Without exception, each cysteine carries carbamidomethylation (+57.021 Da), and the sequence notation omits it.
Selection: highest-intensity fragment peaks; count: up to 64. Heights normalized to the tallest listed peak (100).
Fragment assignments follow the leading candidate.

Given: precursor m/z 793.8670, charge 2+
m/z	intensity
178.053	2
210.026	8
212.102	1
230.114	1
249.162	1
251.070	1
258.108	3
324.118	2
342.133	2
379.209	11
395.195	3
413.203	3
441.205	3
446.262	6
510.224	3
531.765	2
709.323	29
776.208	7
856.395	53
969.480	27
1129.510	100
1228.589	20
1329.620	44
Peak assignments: 1129.510 y10, 856.395 y8, 1329.620 y12, 709.323 y7, 969.480 y9, 1228.589 y11, 379.209 y3, 258.108 b2, 342.133 b3-NH3, 230.114 a2
Best match: QETVCIFGTGDFGR, secure
PTMs: only the fixed ones
Molecular formula: C68H103N19O23S
Share of listed intensity explained: 88%
Backbone bonds with an ion: 7 of 13
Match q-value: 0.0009
Observed mass: 1585.719 Da
Order not shown by the fragments: Q1-E2, G8-D11, F12-R14

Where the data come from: Sample source (organism): Homo sapiens. Sample details: clinical group: ovarian cancer metastasis; extract: ECM enrichment, urea solubilization, trypsin digest. Peptides were produced with trypsin as the protease. The instrument was Q Exactive.